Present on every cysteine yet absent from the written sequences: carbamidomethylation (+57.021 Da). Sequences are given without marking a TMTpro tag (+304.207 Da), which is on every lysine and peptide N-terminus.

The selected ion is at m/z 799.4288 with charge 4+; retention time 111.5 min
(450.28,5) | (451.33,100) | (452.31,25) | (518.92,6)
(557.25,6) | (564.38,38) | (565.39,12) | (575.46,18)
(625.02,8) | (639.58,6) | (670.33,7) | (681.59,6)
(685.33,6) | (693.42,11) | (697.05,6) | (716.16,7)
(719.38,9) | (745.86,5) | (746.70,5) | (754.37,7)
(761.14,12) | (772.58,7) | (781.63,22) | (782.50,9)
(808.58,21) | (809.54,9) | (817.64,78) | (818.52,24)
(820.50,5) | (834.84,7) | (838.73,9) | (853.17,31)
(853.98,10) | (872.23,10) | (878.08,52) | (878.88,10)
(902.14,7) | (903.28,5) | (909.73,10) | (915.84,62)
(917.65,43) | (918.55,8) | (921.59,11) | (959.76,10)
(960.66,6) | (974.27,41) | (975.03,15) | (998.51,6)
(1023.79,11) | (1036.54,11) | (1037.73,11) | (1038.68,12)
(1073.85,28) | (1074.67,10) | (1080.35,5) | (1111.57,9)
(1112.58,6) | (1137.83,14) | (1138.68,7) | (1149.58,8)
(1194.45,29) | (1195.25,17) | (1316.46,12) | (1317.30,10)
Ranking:
1. LDGETTDLQDQIAELQAQIDELK | high
Calculated mass: 3193.6851 Da
Error: +0.3 ppm
Share of listed intensity explained: 62%
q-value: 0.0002
Species: Homo sapiens
Precursor neutral mass: 3193.686 Da
Order not shown by the fragments: L1-E4, T6-D7, Q16-A17
Assignments: {"451.33": "y1", "817.64": "b12^2", "917.65": "b14^2", "974.27": "b15^2", "564.38": "y2", "853.17": "b13^2", "1194.45": "b19^2", "1073.85": "b17^2", "452.31": "y1 iso1", "781.63": "y11^2", "808.58": "y4 or b12-H2O^2", "575.46": "b8^2", "1137.83": "y17^2 or b18^2", "1316.46": "b21^2", "761.14": "b11^2", "565.39": "y2 iso1", "693.42": "y3", "1036.54": "b7", "921.59": "y5", "1023.79": "y15^2", "959.76": "y14^2", "719.38": "b4", "625.02": "y8^2", "1149.58": "b8", "772.58": "y11-H2O^2", "902.14": "y13^2", "681.59": "y9^2", "1080.35": "y16^2", "745.86": "y10^2", "820.50": "b5"}

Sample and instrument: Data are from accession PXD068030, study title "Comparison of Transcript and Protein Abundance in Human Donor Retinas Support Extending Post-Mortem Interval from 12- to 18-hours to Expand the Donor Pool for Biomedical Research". Source organism: Homo sapiens. Sample details: material: retina (macular punch inferior to fovea); mixed in multiplex: post-mortem interval 12 h and 18 h, 7 donors; fraction: high pH fraction 27% acetonitrile. Cleavage enzyme: trypsin. Spectra were acquired by CID fragmentation; the instrument was Orbitrap Eclipse. Fragments were measured at unit resolution, so match them within 0.5 m/z.